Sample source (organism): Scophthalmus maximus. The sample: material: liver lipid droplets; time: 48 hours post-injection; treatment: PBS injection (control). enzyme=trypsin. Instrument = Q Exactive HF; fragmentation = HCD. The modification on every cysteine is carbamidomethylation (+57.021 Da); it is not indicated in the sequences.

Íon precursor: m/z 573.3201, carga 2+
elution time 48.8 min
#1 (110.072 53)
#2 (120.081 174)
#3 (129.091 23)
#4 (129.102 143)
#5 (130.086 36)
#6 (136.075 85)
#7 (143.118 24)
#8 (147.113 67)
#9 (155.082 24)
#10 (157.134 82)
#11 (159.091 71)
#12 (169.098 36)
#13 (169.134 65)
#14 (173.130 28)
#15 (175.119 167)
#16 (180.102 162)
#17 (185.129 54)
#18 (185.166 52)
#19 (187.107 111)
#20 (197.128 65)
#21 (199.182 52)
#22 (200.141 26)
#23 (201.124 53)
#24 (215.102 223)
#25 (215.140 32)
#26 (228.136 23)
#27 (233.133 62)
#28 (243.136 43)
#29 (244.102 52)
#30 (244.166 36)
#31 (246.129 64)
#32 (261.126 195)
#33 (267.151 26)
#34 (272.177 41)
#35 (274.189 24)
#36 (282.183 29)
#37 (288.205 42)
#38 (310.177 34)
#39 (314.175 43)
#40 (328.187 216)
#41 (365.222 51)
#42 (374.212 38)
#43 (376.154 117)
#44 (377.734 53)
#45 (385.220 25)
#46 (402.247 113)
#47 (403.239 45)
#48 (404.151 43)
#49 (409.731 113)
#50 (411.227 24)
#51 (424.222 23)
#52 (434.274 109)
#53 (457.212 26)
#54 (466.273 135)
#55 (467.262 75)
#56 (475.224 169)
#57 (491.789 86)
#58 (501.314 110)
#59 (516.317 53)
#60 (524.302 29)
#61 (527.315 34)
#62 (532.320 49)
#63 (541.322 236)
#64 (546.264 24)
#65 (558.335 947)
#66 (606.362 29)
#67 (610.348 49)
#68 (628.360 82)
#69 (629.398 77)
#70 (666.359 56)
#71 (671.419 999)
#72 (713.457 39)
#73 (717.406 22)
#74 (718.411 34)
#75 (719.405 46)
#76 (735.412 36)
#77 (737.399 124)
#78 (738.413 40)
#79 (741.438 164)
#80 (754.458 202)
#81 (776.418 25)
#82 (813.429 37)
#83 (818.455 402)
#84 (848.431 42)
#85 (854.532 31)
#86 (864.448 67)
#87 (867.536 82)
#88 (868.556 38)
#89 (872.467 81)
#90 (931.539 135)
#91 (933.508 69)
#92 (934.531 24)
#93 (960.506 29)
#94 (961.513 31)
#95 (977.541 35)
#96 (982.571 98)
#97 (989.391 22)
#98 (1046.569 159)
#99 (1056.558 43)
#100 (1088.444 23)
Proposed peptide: VDLM(ox)LGVNLR (0.99)
Modified residues: oxidation on M4
Precursor mass error: -1.6 ppm
Precursor neutral mass: 1144.626 Da
Ion assignments:
mz,ion
671.419,y(6)
558.335,y(5)
818.455,y(7)
541.322,prec-CH4SO++
215.102,b(2)
328.187,b(3)
754.458,y(7)-CH4SO
261.126,int(LM(ox))
475.224,b(4)
175.119,y(1)
1046.569,y(9)
466.273,y(8)++
931.539,y(8)
376.154,int(DLM(ox))
402.247,y(3)
409.731,y(7)++
187.107,a(2)
501.314,y(4)
434.274,y(8)-CH4SO++
982.571,y(9)-CH4SO
867.536,y(8)-CH4SO
233.133,int(LM(ox)-CO)
377.734,y(7)-CH4SO++
288.205,y(2)
374.212,int(LM(ox)L)
310.177,b(3)-H2O
457.212,b(4)-H2O
200.141,int(NL-CO)
385.220,y(3)-NH3
228.136,int(NL)
Likely co-fragmented peptide: RLWATLIEESFKPK (3+), giving y(1) 147.113, y(2) 244.166, y(5) 606.362, b(5) 628.360, b(6) 741.438, y(7) 864.448